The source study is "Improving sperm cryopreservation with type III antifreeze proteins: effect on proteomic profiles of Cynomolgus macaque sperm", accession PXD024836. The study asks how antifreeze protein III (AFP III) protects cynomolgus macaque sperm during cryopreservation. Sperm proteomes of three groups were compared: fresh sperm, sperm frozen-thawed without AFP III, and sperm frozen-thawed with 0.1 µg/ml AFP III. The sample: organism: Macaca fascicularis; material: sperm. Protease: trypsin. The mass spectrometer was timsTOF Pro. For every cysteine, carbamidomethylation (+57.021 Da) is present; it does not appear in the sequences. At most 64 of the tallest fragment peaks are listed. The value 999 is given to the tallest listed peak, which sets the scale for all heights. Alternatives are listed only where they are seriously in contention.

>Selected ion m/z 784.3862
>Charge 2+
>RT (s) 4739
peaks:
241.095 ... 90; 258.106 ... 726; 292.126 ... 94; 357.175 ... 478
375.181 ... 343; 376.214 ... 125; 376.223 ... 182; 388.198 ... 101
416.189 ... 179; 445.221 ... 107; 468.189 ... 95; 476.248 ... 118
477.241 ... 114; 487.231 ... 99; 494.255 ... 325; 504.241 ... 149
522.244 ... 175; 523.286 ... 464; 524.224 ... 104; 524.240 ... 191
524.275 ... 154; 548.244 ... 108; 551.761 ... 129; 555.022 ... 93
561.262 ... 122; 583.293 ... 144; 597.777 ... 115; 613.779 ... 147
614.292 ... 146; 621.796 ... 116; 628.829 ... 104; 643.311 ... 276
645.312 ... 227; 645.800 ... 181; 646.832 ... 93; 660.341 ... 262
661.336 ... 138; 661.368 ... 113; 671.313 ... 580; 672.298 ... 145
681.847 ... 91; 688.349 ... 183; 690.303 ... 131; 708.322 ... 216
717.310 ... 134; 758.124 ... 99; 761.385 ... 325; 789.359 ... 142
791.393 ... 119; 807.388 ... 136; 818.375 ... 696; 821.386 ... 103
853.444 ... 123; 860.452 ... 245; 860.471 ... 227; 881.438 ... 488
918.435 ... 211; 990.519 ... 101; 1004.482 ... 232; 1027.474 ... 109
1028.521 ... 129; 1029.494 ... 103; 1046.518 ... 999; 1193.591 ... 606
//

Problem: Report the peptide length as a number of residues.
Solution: 14 amino acid residues.

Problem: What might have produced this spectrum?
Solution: STSVFGEVTHFPLF
Confidence: high, 99%

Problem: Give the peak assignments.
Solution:
258.106 → b3-H2O
357.175 → b4-H2O
375.181 → b4
376.223 → y3
494.255 → a5
504.241 → b5-H2O
522.244 → b5
523.286 → y4
561.262 → b6-H2O
645.312 → b12^2
646.832 → y11^2
660.341 → y5
690.303 → b7-H2O
708.322 → b7
761.385 → y6
789.359 → b8-H2O
807.388 → b8
860.471 → y7
1027.474 → b10-H2O
1028.521 → y9-H2O
1046.518 → y9
1193.591 → y10

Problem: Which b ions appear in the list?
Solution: b4, b5, b7, b8 and b12.

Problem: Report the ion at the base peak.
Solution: What appears at m/z 1046.518 is y9, namely the last 9 residues (GEVTHFPLF), charge 1+.

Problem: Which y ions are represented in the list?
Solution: y3, y4, y5, y6, y7, y9, y10 and y11.

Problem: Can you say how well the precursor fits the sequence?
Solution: A theoretical m/z of 784.3932 puts the error at -8.9 ppm.